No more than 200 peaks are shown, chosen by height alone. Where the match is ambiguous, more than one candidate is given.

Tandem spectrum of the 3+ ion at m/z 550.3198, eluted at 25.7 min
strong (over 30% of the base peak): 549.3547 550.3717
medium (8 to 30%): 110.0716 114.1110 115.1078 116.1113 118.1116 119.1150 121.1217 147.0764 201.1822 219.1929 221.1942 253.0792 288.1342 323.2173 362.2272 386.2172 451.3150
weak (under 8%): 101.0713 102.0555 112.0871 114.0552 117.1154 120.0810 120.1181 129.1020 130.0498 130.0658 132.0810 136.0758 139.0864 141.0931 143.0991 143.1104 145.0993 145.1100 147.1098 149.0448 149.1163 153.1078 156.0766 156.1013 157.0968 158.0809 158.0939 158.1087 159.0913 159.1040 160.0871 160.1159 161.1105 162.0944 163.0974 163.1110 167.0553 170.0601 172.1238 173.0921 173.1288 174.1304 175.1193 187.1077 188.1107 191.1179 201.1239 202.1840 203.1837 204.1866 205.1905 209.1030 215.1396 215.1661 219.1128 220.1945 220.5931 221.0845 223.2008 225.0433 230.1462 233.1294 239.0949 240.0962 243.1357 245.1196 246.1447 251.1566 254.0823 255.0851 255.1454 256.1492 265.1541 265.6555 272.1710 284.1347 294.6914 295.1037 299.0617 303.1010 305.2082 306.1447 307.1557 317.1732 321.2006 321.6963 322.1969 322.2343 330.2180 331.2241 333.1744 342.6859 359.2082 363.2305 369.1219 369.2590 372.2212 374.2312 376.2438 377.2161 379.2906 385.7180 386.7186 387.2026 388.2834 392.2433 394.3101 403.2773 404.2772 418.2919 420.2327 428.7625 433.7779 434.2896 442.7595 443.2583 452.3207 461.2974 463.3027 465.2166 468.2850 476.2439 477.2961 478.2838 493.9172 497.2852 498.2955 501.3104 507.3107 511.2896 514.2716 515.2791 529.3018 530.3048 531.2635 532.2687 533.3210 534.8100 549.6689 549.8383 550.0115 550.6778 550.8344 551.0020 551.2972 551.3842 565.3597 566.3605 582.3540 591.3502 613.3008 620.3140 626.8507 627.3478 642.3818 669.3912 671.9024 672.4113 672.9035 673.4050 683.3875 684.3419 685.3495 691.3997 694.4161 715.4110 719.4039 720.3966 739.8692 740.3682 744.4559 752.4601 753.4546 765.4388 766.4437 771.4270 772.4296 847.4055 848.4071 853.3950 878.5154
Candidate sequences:
1. (itraq8)-SHLEIAENK(itraq8), firm
Modified residues: an iTRAQ 8-plex tag on the N-terminus and an iTRAQ 8-plex tag on K9
Intensity explained: 28%
Backbone bonds with an ion: 7 of 8
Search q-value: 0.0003
From protein: Adenosine kinase (C7M84_024003, A0A3R7MPY8)
Species: Penaeus vannamei
Order not fixed by the main ion series: A6-E7
Ion assignments:
* 102.0555 = E immonium
* 110.0716 = H immonium
* 114.1110 = tag reporter
* 115.1078 = tag reporter
* 116.1113 = tag reporter
* 117.1154 = tag reporter
* 118.1116 = tag reporter
* 119.1150 = tag reporter
* 120.1181 = tag reporter
* 121.1217 = tag reporter
* 256.1492 = b2-H2O^2+
* 265.1541 = b2^2+
* 265.6555 = b2^2+ isotope
* 321.6963 = b3^2+
* 322.1969 = b3^2+ isotope
* 377.2161 = b4-H2O^2+
* 386.2172 = b4^2+
* 386.7186 = b4^2+ isotope
* 392.2433 = b1
* 434.2896 = y1-NH3
* 442.7595 = b5^2+
* 443.2583 = b5^2+ isotope
* 451.3150 = y1
* 452.3207 = y1 isotope
* 501.3104 = a2
* 511.2896 = b2-H2O
* 529.3018 = b2
* 530.3048 = b2 isotope
* 565.3597 = y2
* 566.3605 = y2 isotope
* 642.3818 = b3
* 765.4388 = y4
* 766.4437 = y4 isotope
* 771.4270 = b4
* 772.4296 = b4 isotope
* 878.5154 = y5

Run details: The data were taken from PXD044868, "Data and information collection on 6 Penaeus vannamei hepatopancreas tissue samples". In terms of species, the sample is from Penaeus vannamei. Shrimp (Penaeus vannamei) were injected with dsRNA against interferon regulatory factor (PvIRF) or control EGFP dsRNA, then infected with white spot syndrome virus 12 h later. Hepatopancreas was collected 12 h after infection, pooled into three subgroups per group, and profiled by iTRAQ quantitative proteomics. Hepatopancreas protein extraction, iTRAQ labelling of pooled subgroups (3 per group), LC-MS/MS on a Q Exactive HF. Recorded for this sample: material: hepatopancreas; treatment: white spot syndrome virus infection; time: 12 h post infection. The peptides come from proteins digested with trypsin. Acquired on Q Exactive HF.